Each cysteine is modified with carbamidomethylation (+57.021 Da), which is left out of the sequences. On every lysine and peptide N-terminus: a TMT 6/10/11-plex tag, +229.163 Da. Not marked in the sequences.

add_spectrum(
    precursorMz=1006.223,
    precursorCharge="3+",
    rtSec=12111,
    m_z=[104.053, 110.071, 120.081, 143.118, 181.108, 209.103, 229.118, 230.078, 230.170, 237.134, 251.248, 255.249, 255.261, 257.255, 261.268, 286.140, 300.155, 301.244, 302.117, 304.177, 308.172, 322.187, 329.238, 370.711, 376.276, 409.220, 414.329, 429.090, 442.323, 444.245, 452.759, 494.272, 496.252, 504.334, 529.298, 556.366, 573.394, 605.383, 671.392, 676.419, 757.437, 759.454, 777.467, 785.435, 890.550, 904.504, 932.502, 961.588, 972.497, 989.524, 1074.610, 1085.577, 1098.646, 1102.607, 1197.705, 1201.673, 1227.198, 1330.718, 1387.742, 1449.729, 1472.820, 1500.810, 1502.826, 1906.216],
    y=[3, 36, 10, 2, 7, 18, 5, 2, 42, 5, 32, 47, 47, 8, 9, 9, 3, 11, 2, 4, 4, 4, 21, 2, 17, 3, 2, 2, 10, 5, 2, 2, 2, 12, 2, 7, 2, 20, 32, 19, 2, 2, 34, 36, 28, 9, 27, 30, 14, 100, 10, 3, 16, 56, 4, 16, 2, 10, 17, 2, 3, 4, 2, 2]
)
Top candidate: VINDNFGIVEGLMSTVHAITATQK
Match probability: 99%
Formula: C128[13C]8H224N32[15N]2O40S; Calculated mass: 3015.6469 Da; Explained intensity: 79%; Protein: Glyceraldehyde-3-phosphate dehydrogenase (A0A3Q2G876); Precursor neutral mass: 3015.647 Da; Stretches of unproven order: L12-T15
Peak annotations: {"imm. M": 104.05, "imm. H": 110.07, "imm. F": 120.08, "internal HA-CO": 181.11, "internal HA": 209.10, "internal VE": 229.12, "internal ND": 230.08, "tag ion": 230.17, "internal VH": 237.13, "internal VEG": 286.14, "internal EGL": 300.16, "a1": 301.24, "internal VHA": 308.17, "internal HAI": 322.19, "b1": 329.24, "y1": 376.28, "internal TVHA": 409.22, "a2": 414.33, "b2": 442.32, "y2": 504.33, "b3": 556.37, "y3": 605.38, "b4": 671.39, "y4": 676.42, "a5": 757.44, "y5-H2O": 759.45, "y5": 777.47, "b5": 785.44, "y6": 890.55, "a6": 904.50, "b6": 932.50, "y7": 961.59, "b7-NH3": 972.50, "b7": 989.52, "a8": 1074.61, "b8-NH3": 1085.58, "y8": 1098.65, "b8": 1102.61, "y9": 1197.71, "b9": 1201.67, "b10": 1330.72, "b11": 1387.74}

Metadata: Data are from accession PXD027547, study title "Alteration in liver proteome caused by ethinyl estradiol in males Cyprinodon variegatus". Sampled organism(s): Cyprinodon variegatus. Sample details: run type: fraction series; material: liver; sex: male; TMT mix: 5 ethinyl estradiol 100 ng/L pools and 5 solvent control (DMSO) pools; time: 7 days exposure. Digest: trypsin. Recorded on LTQ Orbitrap Elite.